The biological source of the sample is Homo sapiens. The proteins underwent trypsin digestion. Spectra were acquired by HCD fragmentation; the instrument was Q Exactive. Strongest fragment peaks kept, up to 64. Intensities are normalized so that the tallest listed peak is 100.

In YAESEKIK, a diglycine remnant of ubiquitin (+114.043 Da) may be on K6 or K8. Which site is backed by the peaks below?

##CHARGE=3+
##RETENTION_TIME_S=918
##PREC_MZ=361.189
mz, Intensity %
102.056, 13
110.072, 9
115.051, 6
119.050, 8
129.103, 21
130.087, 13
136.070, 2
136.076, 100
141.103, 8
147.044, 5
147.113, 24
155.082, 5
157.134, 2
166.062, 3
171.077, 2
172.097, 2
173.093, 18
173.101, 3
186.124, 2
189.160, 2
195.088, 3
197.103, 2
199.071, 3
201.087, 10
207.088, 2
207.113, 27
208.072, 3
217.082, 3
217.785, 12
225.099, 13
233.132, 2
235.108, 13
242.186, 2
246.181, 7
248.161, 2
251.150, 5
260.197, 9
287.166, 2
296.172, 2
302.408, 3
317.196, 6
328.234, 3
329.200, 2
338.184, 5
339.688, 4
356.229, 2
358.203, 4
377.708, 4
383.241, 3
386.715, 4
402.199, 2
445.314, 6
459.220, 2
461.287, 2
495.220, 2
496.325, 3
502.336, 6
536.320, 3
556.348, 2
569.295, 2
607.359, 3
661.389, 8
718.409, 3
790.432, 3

Result: site K6, YAESEK(+114.04)IK. Localization to K6 is in line with y1 at 147.113 and y2 at 260.197; localization to K8 is not.

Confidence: confident, 98%
Fragment annotation: 102.06 [immonium E]; 129.10 [y1-H2O]; 130.09 [y1-NH3]; 136.08 [immonium Y]; 147.11 [y1]; 173.09 [internal-AE-CO]; 199.07 [internal-ES-H2O]; 201.09 [internal-AE]; 207.11 [a2]; 217.08 [internal-ES]; 235.11 [b2]; 242.19 [y2-H2O]; 260.20 [y2]; 328.23 [internal-K(+114.04)I-CO]; 356.23 [internal-K(+114.04)I]; 459.22 [b7-H2O 2+]; 502.34 [y3]; 718.41 [y5]